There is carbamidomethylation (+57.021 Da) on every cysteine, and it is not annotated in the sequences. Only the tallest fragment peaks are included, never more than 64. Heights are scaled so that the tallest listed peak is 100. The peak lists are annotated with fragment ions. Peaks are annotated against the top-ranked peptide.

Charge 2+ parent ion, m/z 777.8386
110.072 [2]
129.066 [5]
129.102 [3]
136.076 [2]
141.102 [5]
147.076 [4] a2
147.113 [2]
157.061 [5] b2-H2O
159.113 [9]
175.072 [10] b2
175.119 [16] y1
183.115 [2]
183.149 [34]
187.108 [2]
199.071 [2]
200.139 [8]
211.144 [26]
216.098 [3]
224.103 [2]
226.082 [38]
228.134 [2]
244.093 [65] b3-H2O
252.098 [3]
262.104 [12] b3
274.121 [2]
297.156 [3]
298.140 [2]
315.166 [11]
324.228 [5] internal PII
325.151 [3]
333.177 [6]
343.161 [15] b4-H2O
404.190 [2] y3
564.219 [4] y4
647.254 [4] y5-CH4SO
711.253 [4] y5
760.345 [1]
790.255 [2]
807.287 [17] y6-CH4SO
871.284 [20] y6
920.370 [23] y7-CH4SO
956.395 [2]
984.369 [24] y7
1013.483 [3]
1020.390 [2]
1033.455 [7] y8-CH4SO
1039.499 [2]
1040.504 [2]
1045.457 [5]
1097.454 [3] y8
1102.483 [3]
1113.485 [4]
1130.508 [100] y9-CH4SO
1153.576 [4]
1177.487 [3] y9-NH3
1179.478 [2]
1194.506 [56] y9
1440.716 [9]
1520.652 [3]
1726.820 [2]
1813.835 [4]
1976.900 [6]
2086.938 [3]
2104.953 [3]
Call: SSSVPIICM(+15.99)CNDR - 0.99
Precursor error: -0.6 ppm; Intensity explained: 63%; Backbone bonds with an ion: 10 of 12; Precursor neutral mass: 1553.663 Da

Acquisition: Species listed for the study: Spodoptera frugiperda and Trichoplusia ni. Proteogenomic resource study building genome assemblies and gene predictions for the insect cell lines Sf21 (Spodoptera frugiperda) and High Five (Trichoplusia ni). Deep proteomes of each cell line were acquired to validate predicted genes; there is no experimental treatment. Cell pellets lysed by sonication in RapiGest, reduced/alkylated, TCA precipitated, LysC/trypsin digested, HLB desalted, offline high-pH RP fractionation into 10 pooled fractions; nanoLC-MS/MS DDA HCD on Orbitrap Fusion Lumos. Recorded for this sample: strain: Sf21; material: cells; extract: tryptic peptides, high pH reversed-phase prefractionated; method: MaxQuant Andromeda peak list, HCD FTMS. Digestion was done with trypsin. The peak lists were processed by MaxQuant, which moves fragments of known charge to their 1+ m/z.